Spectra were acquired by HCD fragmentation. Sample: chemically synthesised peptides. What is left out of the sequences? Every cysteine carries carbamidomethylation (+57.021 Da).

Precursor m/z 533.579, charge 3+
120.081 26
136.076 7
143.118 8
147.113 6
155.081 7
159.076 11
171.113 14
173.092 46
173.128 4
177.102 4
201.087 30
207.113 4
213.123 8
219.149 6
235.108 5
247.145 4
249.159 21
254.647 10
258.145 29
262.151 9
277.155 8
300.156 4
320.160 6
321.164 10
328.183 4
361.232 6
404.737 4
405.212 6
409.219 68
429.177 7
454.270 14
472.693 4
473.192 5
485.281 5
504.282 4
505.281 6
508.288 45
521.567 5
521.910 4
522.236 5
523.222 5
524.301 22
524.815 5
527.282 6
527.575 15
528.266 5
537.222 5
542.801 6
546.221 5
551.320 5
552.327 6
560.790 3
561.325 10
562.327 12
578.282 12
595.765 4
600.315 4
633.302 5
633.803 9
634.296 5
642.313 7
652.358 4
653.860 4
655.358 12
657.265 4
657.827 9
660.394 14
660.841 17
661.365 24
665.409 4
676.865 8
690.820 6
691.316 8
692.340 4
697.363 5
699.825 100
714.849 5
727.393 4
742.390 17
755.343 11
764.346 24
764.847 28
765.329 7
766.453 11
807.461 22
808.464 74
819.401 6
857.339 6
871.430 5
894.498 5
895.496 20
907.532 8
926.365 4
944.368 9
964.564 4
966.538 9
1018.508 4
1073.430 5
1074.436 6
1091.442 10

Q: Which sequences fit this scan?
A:
  AEDQHFESFVFSR	firm

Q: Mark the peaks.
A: F immonium 120.08, a_2 173.09, b_2 201.09, int(SF-CO) 207.11, int(FV-CO) 219.15, int(SF) 235.11, int(FV) 247.15, y_4 2+ 254.65, y_2 262.15, y_5 2+ 328.18, y_3 409.22, b_7 2+ 429.18, b_8 2+ 472.69, b_8 2+ isotope 473.19, y_4 508.29, precursor-H2O 3+ 527.58, b_9-H2O 2+ 537.22, b_9 2+ 546.22, y_9 2+ 578.28, b_10 2+ 595.77, y_10-H2O 2+ 633.30, y_10-NH3 2+ 633.80, y_10 2+ 642.31, y_5 655.36, y_11-H2O 2+ 690.82, y_11-NH3 2+ 691.32, y_11 2+ 699.83, y_6 742.39, y_12-H2O 2+ 755.34, y_12 2+ 764.35, y_12 2+ isotope 764.85, b_7 857.34, y_7 871.43, b_8-H2O 926.37, b_8 944.37, y_8 1018.51, b_9-H2O 1073.43, b_9-H2O isotope 1074.44, b_9 1091.44

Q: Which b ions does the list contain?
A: b2, b7, b8, b9 and b10.

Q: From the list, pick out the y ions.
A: y2, y3, y4, y5, y6, y7, y8, y9, y10, y11 and y12.

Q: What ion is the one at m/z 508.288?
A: It is y_4 at m/z 508.288: the last 4 residues (VFSR), charge 1+.

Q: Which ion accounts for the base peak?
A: The peak at m/z 699.825 comes from y_11 2+, that is, the last 11 residues (DQHFESFVFSR), charge 2+.